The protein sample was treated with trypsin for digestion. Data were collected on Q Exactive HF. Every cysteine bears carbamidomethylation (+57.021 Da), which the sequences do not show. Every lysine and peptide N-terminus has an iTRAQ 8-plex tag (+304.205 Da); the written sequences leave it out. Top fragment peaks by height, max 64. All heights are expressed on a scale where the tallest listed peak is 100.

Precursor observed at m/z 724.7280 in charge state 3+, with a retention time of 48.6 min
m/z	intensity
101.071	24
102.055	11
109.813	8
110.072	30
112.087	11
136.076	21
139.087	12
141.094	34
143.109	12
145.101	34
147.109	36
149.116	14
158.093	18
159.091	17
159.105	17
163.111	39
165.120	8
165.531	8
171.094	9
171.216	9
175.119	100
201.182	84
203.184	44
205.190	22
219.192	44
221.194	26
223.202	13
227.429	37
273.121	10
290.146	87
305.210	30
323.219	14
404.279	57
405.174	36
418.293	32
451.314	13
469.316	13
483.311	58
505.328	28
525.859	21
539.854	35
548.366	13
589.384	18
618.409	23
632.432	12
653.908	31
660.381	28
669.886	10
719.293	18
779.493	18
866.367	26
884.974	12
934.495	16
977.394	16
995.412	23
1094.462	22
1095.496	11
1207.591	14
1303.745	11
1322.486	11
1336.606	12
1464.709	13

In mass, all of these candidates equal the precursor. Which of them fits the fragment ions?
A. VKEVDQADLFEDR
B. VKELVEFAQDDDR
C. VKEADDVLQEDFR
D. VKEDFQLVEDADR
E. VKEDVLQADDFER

The answer is B. Ion matches (b and y): 5 for A, 13 for B, 4 for C, 5 for D and 4 for E.

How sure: confident
Peak annotations: 175.119 -> y1; 290.146 -> y2; 405.174 -> y3; 719.293 -> y6; 866.367 -> y7; 995.412 -> y8; 1094.462 -> y9; 1336.606 -> y11; 404.279 -> b1; 483.311 -> b3++; 539.854 -> b4++; 589.384 -> b5++; 653.908 -> b6++; 158.093 -> y1-NH3; 273.121 -> y2-NH3; 977.394 -> y8-H2O; 101.071 -> imm. Q; 102.055 -> imm. E; 112.087 -> imm. R-NH3; 305.210 -> whole tag